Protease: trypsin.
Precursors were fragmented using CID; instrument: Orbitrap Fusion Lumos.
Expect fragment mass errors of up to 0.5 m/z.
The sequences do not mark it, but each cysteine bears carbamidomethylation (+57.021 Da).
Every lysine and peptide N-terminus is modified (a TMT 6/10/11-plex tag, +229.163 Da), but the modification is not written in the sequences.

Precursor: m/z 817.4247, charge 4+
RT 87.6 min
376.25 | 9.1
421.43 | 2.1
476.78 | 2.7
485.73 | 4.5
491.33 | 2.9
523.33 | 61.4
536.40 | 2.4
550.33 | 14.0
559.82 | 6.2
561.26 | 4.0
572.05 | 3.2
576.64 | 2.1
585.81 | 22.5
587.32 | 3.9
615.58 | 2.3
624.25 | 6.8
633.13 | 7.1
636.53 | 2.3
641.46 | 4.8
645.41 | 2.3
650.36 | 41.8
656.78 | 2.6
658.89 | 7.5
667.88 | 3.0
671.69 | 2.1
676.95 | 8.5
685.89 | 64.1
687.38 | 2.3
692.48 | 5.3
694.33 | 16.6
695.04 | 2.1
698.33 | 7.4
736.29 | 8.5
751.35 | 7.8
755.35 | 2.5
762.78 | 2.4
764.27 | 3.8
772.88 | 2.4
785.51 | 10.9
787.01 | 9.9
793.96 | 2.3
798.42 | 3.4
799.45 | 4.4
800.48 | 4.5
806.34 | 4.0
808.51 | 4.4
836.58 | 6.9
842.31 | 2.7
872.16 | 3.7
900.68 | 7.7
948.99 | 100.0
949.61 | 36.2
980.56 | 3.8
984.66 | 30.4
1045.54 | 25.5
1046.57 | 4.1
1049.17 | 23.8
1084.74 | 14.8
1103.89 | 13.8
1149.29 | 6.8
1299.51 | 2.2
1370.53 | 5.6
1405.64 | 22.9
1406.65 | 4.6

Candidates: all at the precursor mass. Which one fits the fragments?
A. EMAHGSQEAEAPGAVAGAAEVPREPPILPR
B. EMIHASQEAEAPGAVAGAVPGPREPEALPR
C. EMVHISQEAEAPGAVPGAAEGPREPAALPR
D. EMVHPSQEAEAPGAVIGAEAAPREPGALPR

Answer A: EMAHGSQEAEAPGAVAGAAEVPREPPILPR.

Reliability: almost certain, 99%
Peak annotations: y6+ = 692.48, y15++ = 787.01, y16++ = 836.58, y17++ = 872.16, y18++ = 900.68, y19++ = 948.99, y20++ = 984.66, y21++ = 1049.17, y22++ = 1084.74, y23++ = 1149.29, b3+ = 561.26, b4+ = 698.33, b5+ = 755.35, b6+ = 842.31, b8++ = 550.33, b9++ = 585.81, b10+ = 1299.51, b10++ = 650.36, b11+ = 1370.53, b11++ = 685.89, b14++ = 798.42, b11-H2O++ = 676.95